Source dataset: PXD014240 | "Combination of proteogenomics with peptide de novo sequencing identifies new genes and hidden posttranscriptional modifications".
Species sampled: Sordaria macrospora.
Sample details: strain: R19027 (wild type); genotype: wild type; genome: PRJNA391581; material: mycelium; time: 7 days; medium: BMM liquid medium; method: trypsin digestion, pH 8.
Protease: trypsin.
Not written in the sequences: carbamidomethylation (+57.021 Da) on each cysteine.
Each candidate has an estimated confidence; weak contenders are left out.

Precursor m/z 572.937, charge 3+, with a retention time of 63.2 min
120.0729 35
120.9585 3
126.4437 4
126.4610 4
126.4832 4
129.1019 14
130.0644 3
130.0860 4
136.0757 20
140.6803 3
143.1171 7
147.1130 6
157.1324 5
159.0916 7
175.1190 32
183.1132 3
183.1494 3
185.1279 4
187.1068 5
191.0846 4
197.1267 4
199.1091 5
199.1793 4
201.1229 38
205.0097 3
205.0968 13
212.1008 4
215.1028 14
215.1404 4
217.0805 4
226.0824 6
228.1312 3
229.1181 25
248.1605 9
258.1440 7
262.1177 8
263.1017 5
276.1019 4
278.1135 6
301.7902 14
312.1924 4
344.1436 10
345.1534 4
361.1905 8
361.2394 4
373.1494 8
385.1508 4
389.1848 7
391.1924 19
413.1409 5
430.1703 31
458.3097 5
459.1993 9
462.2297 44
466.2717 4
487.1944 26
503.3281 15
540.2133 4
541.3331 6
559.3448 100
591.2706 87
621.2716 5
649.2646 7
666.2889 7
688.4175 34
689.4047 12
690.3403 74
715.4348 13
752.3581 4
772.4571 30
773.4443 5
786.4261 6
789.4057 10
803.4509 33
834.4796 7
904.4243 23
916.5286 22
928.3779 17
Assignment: MSGIYNFDVVEASER
Assignment confidence: 0.99
Intensity explained: 35%; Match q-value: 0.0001; Source protein: Amine oxidase domain-containing protein (SMACR_03182, A0A8S9A187); Taxon: Sordaria macrospora; Neutral mass: 1715.789 Da; Order not fixed by the main ion series: M1-G3, Y5-N6, S13-E14
Explained peaks: 175.1190 -> y1, 391.1924 -> y3, 462.2297 -> y4, 591.2706 -> y5, 690.3403 -> y6, 789.4057 -> y7, 904.4243 -> y8, 276.1019 -> b3, 389.1848 -> b4, 666.2889 -> b6, 928.3779 -> b8, 649.2646 -> b6-NH3, 191.0846 -> a2, 361.1905 -> a4, 258.1440 -> int SGI, 136.0757 -> Y immonium
Likely co-fragmented peptide: DLLNWLSKR/2 at m/z 572.83, with 229.1181 -> b2, 503.3281 -> y4, 689.4047 -> y5, 803.4509 -> y6, 916.5286 -> y7